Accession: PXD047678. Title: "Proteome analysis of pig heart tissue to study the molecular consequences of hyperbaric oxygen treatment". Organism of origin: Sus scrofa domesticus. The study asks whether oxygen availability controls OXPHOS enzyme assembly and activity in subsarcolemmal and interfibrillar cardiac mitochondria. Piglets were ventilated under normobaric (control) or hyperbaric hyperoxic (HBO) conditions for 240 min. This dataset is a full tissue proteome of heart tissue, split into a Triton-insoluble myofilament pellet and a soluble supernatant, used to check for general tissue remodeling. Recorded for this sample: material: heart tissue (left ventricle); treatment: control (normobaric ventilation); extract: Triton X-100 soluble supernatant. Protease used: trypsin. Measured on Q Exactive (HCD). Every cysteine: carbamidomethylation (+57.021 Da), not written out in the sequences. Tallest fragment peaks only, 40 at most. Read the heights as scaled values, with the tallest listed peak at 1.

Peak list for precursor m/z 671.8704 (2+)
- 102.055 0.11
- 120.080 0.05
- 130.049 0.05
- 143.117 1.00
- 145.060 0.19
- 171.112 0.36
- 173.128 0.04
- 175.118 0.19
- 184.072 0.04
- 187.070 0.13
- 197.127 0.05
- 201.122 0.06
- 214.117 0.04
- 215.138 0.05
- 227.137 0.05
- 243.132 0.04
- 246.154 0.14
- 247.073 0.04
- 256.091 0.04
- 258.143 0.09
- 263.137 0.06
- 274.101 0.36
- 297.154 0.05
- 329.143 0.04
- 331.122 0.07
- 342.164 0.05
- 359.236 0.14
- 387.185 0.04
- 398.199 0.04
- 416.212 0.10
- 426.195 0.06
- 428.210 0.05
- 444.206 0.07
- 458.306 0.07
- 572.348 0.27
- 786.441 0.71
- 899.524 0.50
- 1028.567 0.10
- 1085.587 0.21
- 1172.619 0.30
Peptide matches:
1. GISGEIDVNVIAR [99%]
Molecular formula: C57H99N17O20
Theoretical neutral mass: 1341.7252 Da
Mass error: +0.8 ppm
Share of listed intensity explained: 92%
Backbone bonds with an ion: 10 of 12
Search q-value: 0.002
Neutral mass: 1341.726 Da
Residues the ladder does not order: G1-I2, D7-V8
Ion assignments: imm(E) at 102.055 | a2 at 143.117 | internal-SG at 145.060 | b2 at 171.112 | internal-IS-CO at 173.128 | y1 at 175.118 | internal-GE at 187.070 | internal-IS at 201.122 | internal-VN at 214.117 | internal-EI-CO at 215.138 | internal-EI at 243.132 | y2 at 246.154 | internal-SGE-H2O at 256.091 | b3 at 258.143 | internal-SGE at 274.101 | b4-H2O at 297.154 | internal-DVN at 329.143 | y3 at 359.236 | internal-ISGE at 387.185 | a5 at 416.212 | b5-H2O at 426.195 | internal-DVNV at 428.210 | b5 at 444.206 | y4 at 458.306 | y5 at 572.348 | y7 at 786.441 | y8 at 899.524 | y9 at 1028.567 | y10 at 1085.587 | y11 at 1172.619